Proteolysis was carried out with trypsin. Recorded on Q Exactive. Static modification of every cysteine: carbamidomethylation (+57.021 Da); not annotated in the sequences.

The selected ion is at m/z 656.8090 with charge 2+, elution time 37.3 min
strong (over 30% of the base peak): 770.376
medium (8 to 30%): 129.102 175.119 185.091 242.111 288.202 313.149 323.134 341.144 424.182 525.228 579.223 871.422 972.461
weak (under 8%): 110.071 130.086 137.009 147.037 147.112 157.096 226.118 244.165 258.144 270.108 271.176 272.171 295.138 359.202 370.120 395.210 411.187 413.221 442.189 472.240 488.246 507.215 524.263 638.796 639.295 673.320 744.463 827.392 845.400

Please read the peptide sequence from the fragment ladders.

The precursor m/z of 656.8090 at charge 2+ translates to a neutral mass of 1311.603 Da.

With water plus a proton (19.018) as the starting point, the y ladder from the C-terminus reads:
y1 175.119: +156.101 = R
y2 272.171: +97.052 = P
y3 359.202: +87.031 = S
y4 488.246: +129.044 = E
y6 673.320: +185.074 = tentatively A + N, or G + Q, order unknown
y7 770.376: +97.056 = P
y8 871.422: +101.046 = T
y9 972.461: +101.039 = T
Last y ion to whole peptide (MH+): 340.15 = residues left unassigned

b-ion series, N-terminus onward, starting at 1.007 (a proton):
b? 270.108: +269.101 = residues left unassigned
b? 341.144: +71.036 = A
b? 442.189: +101.045 = T

Putting the steps together: (269.101 Da)ATTP(185.074 Da)ESPR. This is not a full sequence.

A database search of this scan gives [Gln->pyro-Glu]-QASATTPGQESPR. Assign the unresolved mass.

[Gln->pyro-Glu]-QAS accounts for the 269.101 gap (calc. 269.101).
GQ accounts for the 185.074 gap (calc. 185.080).
The whole peptide comes to 1311.606 Da, against 1311.603 measured.

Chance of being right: 99%
Assignments: y1 = 175.119, y2 = 272.171, y3 = 359.202, y4 = 488.246, y6 = 673.320, y7 = 770.376, y8 = 871.422, y9 = 972.461, b3 = 270.108, b4 = 341.144, b5 = 442.189, b4-H2O = 323.134, b5-H2O = 424.182, b6-H2O = 525.228, a3 = 242.111, a4 = 313.149, int(SP-CO) = 157.096, int(SP) = 185.091